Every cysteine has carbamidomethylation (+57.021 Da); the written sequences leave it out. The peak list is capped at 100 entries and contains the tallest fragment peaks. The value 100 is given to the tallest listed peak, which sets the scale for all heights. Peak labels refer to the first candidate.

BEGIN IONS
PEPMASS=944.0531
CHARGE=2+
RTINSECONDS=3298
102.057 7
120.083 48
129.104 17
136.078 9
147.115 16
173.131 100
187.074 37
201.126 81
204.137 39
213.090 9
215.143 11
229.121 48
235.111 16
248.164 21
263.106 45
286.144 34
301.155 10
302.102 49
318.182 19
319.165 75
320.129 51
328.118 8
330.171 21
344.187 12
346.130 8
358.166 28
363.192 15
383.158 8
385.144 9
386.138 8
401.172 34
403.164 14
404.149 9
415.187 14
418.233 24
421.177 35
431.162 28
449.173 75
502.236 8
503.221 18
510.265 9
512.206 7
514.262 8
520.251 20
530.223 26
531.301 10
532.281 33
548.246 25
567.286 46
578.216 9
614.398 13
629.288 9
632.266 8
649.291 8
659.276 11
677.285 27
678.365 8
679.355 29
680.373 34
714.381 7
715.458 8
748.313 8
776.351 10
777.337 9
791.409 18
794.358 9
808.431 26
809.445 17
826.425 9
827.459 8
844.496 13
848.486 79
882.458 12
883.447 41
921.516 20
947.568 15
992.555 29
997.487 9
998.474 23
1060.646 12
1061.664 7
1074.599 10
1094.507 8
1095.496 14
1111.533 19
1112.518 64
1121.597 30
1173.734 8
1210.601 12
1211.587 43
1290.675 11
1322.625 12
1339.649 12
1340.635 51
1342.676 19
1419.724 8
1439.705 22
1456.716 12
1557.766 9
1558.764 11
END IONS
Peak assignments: 848.486 y(7)+ | 947.568 y(8)+ +V | 1060.646 y(9)+ +L | 1173.734 y(10)+ +L | 215.143 b(2)+ +TL | 344.187 b(3)+ +E | 714.381 b(7)+ | 827.459 b(8)+ +L | 809.445 b(8)-H2O+ | 102.057 immonium E
Sequences that fit:
* TLEIGEALLVPPHQTLR	highly likely, 90%
Modifications: none
Molecular formula: C85H143N23O25
Error: +15.4 ppm
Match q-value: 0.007
From protein: 16S rRNA (cytosine(967)-C(5))-methyltransferase (CNY62_11780, A0A1D2LEB1)
Residues: 169-185
Protein's organism: Brochothrix thermosphacta
Measured neutral mass: 1886.092 Da
Residues whose order the peaks leave open: T1-L2, I4-A7, P11-R17

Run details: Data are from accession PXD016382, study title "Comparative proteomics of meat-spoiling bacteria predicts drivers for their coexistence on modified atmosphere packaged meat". Sample details: material: bacterial cells; medium: meat simulation medium; time: exponential growth phase. The peptides result from digestion with trypsin. Note that the data were acquired on Q Exactive HF-X with HCD fragmentation.